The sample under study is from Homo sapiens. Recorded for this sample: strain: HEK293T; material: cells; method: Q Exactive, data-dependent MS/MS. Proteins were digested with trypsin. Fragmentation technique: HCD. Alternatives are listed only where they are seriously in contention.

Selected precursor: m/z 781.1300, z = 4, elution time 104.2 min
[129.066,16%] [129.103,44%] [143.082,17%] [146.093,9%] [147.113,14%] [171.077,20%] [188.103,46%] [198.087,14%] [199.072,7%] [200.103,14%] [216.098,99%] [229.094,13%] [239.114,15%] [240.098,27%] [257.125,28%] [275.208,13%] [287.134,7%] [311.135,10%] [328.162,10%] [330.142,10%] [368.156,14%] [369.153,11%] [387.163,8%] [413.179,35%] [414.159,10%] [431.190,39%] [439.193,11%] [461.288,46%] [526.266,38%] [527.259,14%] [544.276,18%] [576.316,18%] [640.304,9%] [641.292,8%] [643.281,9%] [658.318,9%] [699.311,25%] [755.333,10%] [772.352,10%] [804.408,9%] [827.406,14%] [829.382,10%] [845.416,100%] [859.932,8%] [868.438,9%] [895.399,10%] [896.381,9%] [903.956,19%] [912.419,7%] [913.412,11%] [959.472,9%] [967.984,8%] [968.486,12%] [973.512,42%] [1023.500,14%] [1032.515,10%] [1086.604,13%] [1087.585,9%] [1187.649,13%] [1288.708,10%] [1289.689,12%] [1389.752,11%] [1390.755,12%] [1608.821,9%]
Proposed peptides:
  NTNTINNGTQQQ[Deamidated]AQSMTTTIKPGDDWKK (45%)
  NTNTINNGTQQ[Deamidated]QAQSMTTTIKPGDDWKK (30%)
  NTNTINNGTQQQAQSMTTTIKPGDDWKK with an M+1 precursor (15%)
  NTNTINNGTQ[Deamidated]QQAQSMTTTIKPGDDWKK (5%)
Species: Homo sapiens
Observed mass: 3120.491 Da
Annotated peaks, taking the likeliest candidate:
y1-H2O: 129.103
y1: 147.113
a2: 188.103
b2-H2O: 198.087
b2-NH3: 199.072
int AQ: 200.103
b2: 216.098
int NN: 229.094
int QQ: 257.125
y2: 275.208
int GTQ: 287.134
b3: 330.142
int NNGT: 387.163
b4-H2O: 413.179
b4-NH3: 414.159
b4: 431.190
y3: 461.288
b5-H2O: 526.266
b5: 544.276
y4: 576.316
b6-H2O: 640.304
b6-NH3: 641.292
b6: 658.318
int PGDDWK: 699.311
b7-NH3: 755.333
b7: 772.352
y14^2: 804.408
y7-H2O: 827.406
b8: 829.382
y7: 845.416
y15-NH3^2: 859.932
y15^2: 868.438
y16^2: 903.956
b9-H2O: 912.419
b9-NH3: 913.412
y17-H2O^2: 959.472
y17^2: 968.486
y8: 973.512
y18-H2O^2: 1023.500
y18^2: 1032.515
y9: 1086.604
y10: 1187.649
y11: 1288.708
y12: 1389.752
y12 M+1: 1390.755